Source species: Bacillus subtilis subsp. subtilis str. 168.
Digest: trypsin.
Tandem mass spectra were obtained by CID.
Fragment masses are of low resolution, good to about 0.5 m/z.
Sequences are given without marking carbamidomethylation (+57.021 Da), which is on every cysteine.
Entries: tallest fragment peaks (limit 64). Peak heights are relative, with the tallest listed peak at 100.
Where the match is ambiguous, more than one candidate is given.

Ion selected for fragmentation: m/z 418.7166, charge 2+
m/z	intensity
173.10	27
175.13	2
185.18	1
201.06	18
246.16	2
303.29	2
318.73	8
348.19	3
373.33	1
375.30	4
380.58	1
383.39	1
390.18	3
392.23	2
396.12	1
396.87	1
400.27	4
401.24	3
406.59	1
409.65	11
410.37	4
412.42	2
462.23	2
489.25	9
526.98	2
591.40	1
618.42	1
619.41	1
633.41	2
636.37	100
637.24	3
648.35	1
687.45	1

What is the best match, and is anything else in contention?
SIFNEAR
Conf.: 99%

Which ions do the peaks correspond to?
173.10: a2
175.13: y1
201.06: b2
246.16: y2
318.73: y5^2
348.19: b3
409.65: prec-18^2
489.25: y4
636.37: y5
637.24: y5+i

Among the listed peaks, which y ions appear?
y1, y2, y4 and y5.